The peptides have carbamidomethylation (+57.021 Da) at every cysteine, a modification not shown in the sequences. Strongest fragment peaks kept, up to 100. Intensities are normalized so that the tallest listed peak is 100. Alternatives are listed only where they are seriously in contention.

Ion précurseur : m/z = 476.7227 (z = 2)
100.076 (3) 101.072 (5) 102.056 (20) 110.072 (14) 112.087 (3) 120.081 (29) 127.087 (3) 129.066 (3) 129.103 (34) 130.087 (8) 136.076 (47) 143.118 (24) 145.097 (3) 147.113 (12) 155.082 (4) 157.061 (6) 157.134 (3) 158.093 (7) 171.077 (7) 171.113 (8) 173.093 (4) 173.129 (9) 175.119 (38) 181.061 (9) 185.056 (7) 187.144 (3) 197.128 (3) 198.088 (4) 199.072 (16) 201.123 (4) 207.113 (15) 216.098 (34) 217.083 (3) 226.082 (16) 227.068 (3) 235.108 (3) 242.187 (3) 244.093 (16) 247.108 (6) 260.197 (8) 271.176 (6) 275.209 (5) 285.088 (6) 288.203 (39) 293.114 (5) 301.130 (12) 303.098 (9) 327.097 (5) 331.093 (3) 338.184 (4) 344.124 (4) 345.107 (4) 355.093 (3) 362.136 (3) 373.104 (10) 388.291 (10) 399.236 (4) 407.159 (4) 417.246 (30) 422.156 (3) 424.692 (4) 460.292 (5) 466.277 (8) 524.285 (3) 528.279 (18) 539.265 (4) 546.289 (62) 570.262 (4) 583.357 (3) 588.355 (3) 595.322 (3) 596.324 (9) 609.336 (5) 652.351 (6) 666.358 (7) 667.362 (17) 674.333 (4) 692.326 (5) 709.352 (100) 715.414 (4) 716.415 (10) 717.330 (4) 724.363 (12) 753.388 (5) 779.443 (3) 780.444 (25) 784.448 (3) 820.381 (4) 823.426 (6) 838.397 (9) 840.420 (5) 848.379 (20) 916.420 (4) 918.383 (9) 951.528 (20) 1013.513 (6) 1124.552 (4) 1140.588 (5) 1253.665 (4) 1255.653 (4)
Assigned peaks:
175.119: y1 +R
288.203: y2 +L
417.246: y3 +E
546.289: y4 +E
709.352: y5 +Y
838.397: y6 +E
244.093: b2 +NE
407.159: b3 +Y
158.093: y1-NH3
271.176: y2-NH3
399.236: y3-H2O
528.279: y4-H2O
692.326: y5-NH3
820.381: y6-H2O
226.082: b2-H2O
227.068: b2-NH3
216.098: a2
293.114: internal-EY
422.156: internal-EYE
102.056: imm. E
112.087: imm. R-NH3
136.076: imm. Y
Sequence: NEYEELR - 0.99
Elemental formula: C40H61N11O16 | Calculated mass: 951.4298 Da | Share of listed intensity explained: 45% | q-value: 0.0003 | Protein match: 60S ribosomal protein L10, putative (Tb09.211.0110, Q38EC5) | Location: 179-185 | Taxon: Trypanosoma brucei | Neutral mass: 951.431 Da

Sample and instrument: Species of origin: Trypanosoma brucei. Experimental condition: material: cells; time: bloodstream form. Proteolysis was carried out with trypsin. Mass spectrometer: Q Exactive. Fragment peaks have been charge-reduced to 1+ wherever their charge could be determined.